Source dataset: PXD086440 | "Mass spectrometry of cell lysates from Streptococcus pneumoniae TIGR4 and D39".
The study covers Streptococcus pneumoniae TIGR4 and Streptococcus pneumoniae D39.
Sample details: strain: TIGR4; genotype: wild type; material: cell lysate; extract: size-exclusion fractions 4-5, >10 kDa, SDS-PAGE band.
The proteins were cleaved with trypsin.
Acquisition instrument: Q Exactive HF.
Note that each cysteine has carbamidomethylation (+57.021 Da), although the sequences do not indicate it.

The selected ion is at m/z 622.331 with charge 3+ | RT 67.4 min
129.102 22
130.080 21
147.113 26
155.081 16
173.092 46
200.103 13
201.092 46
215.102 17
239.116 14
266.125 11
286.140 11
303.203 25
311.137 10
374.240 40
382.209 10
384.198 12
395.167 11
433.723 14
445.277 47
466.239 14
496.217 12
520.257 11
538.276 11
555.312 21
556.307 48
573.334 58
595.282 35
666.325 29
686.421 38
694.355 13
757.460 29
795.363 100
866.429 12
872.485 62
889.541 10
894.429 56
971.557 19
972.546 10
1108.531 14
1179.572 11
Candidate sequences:
- AEVTHQEVVDAIQAAGVK - 99%
Modifications: none
Molecular formula: C80H133N23O28
Theoretical neutral mass: 1863.9690 Da
Explained intensity: 76%
Backbone bonds with an ion: 11 of 17
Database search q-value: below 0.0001
Protein match: Phenylalanine--tRNA ligase beta subunit (pheT, Q97S34)
Species: Streptococcus pneumoniae
Residues whose order the peaks leave open: A1-Q6, G16-V17
Annotation:
129.102 22 y(1)-H2O
130.080 21 unknown
147.113 26 y(1)
155.081 16 unknown
173.092 46 a(2)
200.103 13 int QA
201.092 46 unknown
215.102 17 int VD
239.116 14 int TH
266.125 11 int HQ
286.140 11 int VDA
303.203 25 y(3)
311.137 10 unknown
374.240 40 y(4)
382.209 10 unknown
384.198 12 unknown
395.167 11 int HQE
433.723 14 unknown
445.277 47 y(5)
466.239 14 int VTHQ
496.217 12 int THQE
520.257 11 b(5)-H2O
538.276 11 unknown
555.312 21 unknown
556.307 48 y(6)-NH3
573.334 58 y(6)
595.282 35 unknown
666.325 29 b(6)
686.421 38 y(7)
694.355 13 unknown
757.460 29 y(8)
795.363 100 b(7)
866.429 12 unknown
872.485 62 y(9)
889.541 10 unknown
894.429 56 b(8)
971.557 19 y(10)
972.546 10 unknown
1108.531 14 b(10)
1179.572 11 b(11)